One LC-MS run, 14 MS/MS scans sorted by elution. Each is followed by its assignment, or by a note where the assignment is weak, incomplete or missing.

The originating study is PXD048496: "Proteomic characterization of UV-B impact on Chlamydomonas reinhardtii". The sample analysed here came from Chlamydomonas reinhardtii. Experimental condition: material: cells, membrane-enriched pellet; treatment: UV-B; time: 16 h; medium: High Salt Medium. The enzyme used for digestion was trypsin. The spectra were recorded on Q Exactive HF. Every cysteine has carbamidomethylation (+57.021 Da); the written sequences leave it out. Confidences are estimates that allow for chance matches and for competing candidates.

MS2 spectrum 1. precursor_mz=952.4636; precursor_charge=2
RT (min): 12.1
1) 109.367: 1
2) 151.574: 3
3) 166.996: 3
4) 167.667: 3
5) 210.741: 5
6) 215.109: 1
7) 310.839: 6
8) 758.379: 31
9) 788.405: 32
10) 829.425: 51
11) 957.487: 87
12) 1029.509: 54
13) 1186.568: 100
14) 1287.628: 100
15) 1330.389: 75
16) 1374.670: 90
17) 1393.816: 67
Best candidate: AASGTAASTSAAGAAGAGGAAAAGR [uncertain, 60%]
Matched peaks: 758.38 y10; 829.43 y11; 957.49 y13; 1287.63 y17; 1374.67 y18

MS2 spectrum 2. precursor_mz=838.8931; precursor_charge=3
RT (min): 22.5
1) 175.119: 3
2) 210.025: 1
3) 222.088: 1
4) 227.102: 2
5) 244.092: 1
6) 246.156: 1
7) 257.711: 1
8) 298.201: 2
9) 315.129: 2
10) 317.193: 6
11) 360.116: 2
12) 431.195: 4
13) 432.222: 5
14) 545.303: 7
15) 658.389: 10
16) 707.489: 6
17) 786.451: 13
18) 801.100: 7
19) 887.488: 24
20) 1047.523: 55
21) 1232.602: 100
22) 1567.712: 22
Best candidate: unassigned

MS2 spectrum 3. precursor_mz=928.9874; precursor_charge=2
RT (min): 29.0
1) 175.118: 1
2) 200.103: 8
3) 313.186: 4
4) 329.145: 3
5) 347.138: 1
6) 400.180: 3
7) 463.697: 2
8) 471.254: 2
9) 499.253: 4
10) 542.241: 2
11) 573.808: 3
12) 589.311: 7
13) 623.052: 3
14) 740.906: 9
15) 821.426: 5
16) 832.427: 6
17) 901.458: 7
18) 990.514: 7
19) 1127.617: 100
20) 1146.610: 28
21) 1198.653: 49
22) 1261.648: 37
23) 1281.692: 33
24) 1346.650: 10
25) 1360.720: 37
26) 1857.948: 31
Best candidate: AQLAQM[Oxidation]APVVKDEWVR [probable, 90%]
Modified residues: oxidation on M6; Error: -0.6 ppm
Matched peaks: 175.12 y1; 200.10 b2; 313.19 b3; 347.14 int AQM[Oxidation]; 589.31 y4; 832.43 y6; 1127.62 y9; 1198.65 y10; 1281.69 y11-CH4SO

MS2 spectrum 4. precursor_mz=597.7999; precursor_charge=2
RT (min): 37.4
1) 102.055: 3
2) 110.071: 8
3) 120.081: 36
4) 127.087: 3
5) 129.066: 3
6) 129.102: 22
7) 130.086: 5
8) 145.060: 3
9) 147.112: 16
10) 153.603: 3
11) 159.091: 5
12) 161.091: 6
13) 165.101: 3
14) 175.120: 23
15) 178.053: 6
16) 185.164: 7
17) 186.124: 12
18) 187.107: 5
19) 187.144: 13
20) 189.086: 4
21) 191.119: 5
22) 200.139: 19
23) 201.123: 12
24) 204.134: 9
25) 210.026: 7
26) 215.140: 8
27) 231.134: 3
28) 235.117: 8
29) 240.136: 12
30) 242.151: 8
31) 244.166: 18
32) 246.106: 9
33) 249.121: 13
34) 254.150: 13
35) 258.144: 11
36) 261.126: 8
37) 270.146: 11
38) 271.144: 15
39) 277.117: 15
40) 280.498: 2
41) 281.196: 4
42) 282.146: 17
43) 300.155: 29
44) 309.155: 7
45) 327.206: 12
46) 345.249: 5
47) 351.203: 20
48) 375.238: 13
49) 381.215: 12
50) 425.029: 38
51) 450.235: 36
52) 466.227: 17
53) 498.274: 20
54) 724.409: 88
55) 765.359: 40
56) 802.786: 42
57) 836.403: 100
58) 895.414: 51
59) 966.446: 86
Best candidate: TSGLAAVEDFGK [favoured, 75%]
Matched peaks: 102.06 imm. E; 120.08 imm. F; 129.10 y1-H2O; 130.09 y1-NH3; 147.11 y1; 161.09 a2; 186.12 y2-H2O; 187.11 y2-NH3; 189.09 b2; 204.13 y2; 242.15 int GLA; 246.11 b3; 258.14 int SGL; 282.15 int AVE-H2O; 300.16 int AVE; 351.20 y3; 466.23 y4; 836.40 y8

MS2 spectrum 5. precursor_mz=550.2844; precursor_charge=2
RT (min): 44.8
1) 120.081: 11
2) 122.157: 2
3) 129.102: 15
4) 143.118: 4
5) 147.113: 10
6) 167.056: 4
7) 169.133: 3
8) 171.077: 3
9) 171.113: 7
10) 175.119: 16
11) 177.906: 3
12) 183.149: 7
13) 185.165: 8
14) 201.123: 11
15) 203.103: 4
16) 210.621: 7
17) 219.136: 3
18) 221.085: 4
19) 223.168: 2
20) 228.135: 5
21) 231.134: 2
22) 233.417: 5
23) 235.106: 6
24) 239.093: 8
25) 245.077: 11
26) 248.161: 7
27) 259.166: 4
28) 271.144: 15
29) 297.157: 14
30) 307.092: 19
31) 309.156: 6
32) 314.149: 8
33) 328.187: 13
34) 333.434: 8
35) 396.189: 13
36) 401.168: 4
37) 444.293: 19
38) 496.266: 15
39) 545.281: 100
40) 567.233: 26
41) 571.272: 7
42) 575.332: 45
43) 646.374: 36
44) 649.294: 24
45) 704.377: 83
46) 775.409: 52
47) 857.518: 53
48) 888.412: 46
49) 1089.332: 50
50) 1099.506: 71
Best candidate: [Gln->pyro-Glu]-QNVAEMVVAR [probable, 95%]
Modified residues: cyclisation to pyroglutamate on the N-terminus; Error: +4.6 ppm
Matched peaks: 175.12 y1; 297.16 a3; 396.19 b4; 444.29 y4; 575.33 y5; 704.38 y6; 775.41 y7

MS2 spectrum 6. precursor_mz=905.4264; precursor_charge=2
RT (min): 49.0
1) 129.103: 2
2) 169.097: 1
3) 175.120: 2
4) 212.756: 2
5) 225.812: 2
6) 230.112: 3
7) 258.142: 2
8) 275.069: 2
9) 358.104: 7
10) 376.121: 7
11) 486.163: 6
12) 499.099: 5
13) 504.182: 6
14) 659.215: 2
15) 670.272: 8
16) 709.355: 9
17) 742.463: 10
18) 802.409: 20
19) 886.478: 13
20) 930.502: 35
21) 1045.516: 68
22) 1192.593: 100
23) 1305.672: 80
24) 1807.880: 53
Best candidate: no peptide assigned

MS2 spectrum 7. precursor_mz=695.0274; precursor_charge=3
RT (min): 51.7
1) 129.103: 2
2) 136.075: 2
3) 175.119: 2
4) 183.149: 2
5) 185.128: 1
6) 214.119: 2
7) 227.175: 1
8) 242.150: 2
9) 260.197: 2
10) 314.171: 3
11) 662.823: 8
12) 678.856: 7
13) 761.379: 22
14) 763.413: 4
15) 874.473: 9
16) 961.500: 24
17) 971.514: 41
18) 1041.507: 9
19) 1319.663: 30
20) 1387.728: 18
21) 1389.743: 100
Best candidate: AAAINTAELGEAPLTGGELER [probable, 90%]
Modified residues: none; Error: +0.5 ppm
Matched peaks: 175.12 y1; 214.12 b3; 314.17 int AEL; 761.38 y7; 971.51 y9

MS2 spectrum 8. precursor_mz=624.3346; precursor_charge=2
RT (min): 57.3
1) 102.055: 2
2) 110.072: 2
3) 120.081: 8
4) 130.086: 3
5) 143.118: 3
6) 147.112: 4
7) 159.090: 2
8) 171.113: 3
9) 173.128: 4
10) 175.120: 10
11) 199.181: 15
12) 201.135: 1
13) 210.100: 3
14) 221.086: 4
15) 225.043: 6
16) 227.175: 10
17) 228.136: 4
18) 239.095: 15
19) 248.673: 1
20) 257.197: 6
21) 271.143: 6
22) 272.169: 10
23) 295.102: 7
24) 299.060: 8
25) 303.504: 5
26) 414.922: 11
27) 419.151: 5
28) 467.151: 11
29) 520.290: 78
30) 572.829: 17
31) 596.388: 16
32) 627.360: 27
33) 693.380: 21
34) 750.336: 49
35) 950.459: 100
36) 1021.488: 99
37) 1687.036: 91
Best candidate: LLASLDDPFTR [probable, 85%]
Modified residues: none; Error: -0.9 ppm
Matched peaks: 120.08 imm. F; 175.12 y1; 199.18 a2; 227.18 b2; 520.29 y4; 750.34 y6; 950.46 y8; 1021.49 y9

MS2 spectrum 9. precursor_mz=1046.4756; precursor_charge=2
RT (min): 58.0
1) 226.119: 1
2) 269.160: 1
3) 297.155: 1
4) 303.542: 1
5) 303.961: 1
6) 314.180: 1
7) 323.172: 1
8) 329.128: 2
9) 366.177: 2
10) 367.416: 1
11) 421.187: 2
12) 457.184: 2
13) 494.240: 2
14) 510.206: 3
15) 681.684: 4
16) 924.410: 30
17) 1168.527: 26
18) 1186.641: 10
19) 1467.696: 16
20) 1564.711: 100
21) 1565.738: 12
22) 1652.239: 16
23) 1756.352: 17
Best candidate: AGPACAPPTTPFPFCVCNK [probable, 90%]
Modified residues: only the fixed ones; Error: -0.5 ppm
Matched peaks: 226.12 b3; 269.16 a4; 297.16 b4; 329.13 int PAC; 421.19 y3; 457.18 b5; 510.21 b6-H2O; 924.41 b10; 1168.53 b12; 1467.70 y12; 1564.71 y13

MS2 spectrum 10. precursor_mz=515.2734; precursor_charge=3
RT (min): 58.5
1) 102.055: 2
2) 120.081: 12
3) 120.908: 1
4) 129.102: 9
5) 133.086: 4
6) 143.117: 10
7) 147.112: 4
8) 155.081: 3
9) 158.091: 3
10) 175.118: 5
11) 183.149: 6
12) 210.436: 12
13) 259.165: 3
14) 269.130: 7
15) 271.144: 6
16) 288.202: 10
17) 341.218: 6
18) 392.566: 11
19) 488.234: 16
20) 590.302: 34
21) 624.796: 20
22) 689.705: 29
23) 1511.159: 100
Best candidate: no peptide assigned

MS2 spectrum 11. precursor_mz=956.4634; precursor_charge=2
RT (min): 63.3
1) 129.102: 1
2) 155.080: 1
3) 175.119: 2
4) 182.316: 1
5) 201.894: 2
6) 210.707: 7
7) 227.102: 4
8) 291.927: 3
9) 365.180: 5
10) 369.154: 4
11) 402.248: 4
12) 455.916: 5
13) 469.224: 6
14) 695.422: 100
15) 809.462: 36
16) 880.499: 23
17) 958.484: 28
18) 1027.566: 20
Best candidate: [Gln->pyro-Glu]-QVPGMTCQFANPPVQVR [probable, 90%]
Modified residues: cyclisation to pyroglutamate on the N-terminus; Error: -0.5 ppm
Matched peaks: 155.08 int PG; 175.12 y1; 365.18 b4; 402.25 y3; 695.42 y6; 809.46 y7; 880.50 y8; 1027.57 y9

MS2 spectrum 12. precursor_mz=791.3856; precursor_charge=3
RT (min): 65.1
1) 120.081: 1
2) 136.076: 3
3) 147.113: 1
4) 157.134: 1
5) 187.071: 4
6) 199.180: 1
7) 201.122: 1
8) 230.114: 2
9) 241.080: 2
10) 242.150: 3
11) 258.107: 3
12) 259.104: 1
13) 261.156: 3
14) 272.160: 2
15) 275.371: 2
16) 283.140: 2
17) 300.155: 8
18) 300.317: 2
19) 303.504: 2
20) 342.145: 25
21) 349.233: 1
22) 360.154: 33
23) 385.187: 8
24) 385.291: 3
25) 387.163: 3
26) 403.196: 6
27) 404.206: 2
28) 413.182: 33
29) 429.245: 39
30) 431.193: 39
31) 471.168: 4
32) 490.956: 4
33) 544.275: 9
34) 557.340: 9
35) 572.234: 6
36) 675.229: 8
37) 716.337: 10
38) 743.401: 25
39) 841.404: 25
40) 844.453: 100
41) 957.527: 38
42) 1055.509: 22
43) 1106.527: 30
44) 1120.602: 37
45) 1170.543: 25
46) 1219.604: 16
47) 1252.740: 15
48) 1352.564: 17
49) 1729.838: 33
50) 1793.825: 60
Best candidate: QFTALQEETGM[Oxidation]YITGEKPANK [probable, 90%]
Modified residues: oxidation on M11; Error: -0.7 ppm
Matched peaks: 120.08 imm. F; 136.08 imm. Y; 147.11 y1; 187.07 int GE; 230.11 int QE-CO; 242.15 int LQ; 258.11 int QE; 259.10 b2-NH3; 261.16 y2; 272.16 int ITG; 283.14 int PAN; 360.15 b3-NH3; 429.25 y4; 431.19 b4-NH3; 544.28 b5-NH3; 557.34 y5; 743.40 y7; 844.45 y8; 957.53 y9; 1120.60 y10; 1793.83 y16-H2O

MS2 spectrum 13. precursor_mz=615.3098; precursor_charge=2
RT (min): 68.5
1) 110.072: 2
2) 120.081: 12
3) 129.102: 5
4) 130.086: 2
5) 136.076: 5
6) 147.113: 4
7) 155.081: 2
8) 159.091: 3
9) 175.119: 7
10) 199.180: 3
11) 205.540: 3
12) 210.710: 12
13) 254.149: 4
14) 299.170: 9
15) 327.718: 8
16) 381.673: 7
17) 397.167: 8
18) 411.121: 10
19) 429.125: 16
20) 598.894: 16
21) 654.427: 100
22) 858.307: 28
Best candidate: unidentified

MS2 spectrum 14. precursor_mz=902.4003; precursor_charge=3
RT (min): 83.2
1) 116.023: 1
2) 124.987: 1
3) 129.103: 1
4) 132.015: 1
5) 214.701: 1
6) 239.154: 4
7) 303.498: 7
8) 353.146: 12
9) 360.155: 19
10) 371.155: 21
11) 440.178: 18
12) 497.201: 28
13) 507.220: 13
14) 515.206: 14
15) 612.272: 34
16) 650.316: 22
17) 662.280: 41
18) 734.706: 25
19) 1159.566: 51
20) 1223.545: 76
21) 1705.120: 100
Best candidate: [Gln->pyro-Glu]-QTGTSGFINSFPFDPAGM[Oxidation]NSPSM[Oxidation]ATK [uncertain, 60%]
Matched peaks: 129.10 y1-H2O; 353.15 b4-H2O; 360.16 int PFD; 371.16 b4; 440.18 b5-H2O; 497.20 b6-H2O; 507.22 int FPFD; 515.21 b6; 612.27 y12^2+; 650.32 y6; 662.28 b7; 1223.55 y12